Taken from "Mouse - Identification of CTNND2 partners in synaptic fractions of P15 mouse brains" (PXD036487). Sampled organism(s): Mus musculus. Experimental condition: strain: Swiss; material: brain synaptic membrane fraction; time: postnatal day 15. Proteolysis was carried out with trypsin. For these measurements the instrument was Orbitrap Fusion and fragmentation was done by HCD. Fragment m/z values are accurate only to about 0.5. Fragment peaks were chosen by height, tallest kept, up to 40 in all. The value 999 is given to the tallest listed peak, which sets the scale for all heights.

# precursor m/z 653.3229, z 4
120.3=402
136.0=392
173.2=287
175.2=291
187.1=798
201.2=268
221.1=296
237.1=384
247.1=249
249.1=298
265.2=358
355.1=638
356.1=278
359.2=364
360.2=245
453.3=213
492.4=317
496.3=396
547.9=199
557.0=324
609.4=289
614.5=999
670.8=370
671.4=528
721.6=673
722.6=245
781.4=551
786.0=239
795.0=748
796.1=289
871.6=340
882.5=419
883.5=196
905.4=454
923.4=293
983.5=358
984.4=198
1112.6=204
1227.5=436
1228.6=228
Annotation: 120.3 is F immonium, 136.0 is Y immonium, 175.2 is y1, 237.1 is a2, 247.1 is b2-H2O, 249.1 is y4^2, 265.2 is b2, 359.2 is y3, 492.4 is y9^2, 496.3 is y4, 557.0 is y10^2, 609.4 is y5, 614.5 is y11^2, 670.8 is y12^2, 721.6 is y13^2, 781.4 is y7, 786.0 is y14-H2O^2, 795.0 is y14^2, 882.5 is y8, 883.5 is y8+i, 905.4 is b10-H2O, 923.4 is b10, 983.5 is y9, 984.4 is y9+i, 1112.6 is y10, 1227.5 is y11, 1228.6 is y11+i
Peptide: YTLSGDGAGTVFTIDETTGDIHAIR (99%)
Mass error: +0.6 ppm; Bonds covered: 14 of 24; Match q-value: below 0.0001; Taxon: Mus musculus; Observed mass: 2609.262 Da; Stretches of unproven order: Y1-T2, L3-T10, G19-D20, A23-I24